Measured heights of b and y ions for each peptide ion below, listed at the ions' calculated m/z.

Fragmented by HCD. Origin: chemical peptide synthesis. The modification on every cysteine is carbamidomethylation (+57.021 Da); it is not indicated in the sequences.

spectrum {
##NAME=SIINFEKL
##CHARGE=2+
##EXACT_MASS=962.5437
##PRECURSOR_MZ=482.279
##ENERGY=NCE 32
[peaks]
132.102 7 <y1>
201.123 76 <b2>
260.197 72 <y2>
314.207 5 <b3>
382.221 3 <y6++>
389.239 25 <y3>
428.250 3 <b4>
536.308 38 <y4>
575.319 2 <b5>
650.351 75 <y5>
763.435 100 <y6>
876.519 1 <y7>
}

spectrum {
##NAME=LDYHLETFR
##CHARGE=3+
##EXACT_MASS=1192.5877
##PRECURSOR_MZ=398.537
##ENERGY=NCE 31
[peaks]
175.119 19 <y1>
229.118 3 <b2>
322.187 5 <y2>
401.714 72 <y6++>
423.235 18 <y3>
483.246 13 <y7++>
529.241 3 <b4>
540.759 12 <y8++>
552.278 48 <y4>
665.362 100 <y5>
802.421 22 <y6>
}

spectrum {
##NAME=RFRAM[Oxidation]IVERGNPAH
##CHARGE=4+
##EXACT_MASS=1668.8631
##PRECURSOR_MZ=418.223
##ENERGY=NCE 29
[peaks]
156.077 90 <y1>
227.114 3 <y2>
230.643 1 <b3++>
324.167 6 <y3>
326.170 1 <y6++>
390.691 1 <y7++>
392.554 3 <b9+++>
411.561 1 <b10+++>
440.225 10 <y8++>
445.755 1 <b7++>
449.575 31 <b11+++>
481.926 13 <b12+++>
495.231 1 <y5>
496.767 6 <y9++>
505.605 100 <b13+++>
510.276 6 <b8++>
}